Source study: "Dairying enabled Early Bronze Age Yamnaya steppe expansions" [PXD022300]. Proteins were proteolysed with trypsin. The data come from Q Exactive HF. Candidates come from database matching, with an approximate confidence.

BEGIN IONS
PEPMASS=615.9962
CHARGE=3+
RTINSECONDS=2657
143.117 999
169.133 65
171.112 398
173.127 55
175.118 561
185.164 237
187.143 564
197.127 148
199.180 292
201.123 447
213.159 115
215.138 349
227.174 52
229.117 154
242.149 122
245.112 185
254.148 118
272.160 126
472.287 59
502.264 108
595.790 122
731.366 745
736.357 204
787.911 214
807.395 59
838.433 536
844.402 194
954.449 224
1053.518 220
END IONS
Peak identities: y1 +R 175.118; y7 954.449; y8 +V 1053.518; y9++ +H 595.790; y12++ +SIA 731.366; y13++ +I 787.911; y14++ +T 838.433; b2 +GI 171.112; b3 +T 272.160; y6-H2O 807.395; b3-H2O 254.148; a2 143.117; internal IS-CO 173.127; internal IT-CO 187.143; internal IT-H2O 197.127; internal IS 201.123; internal IT 215.138; internal VE 229.117
Plausible peptides:
1) GITISIAHVEYQ(+0.98)TEKR - 80%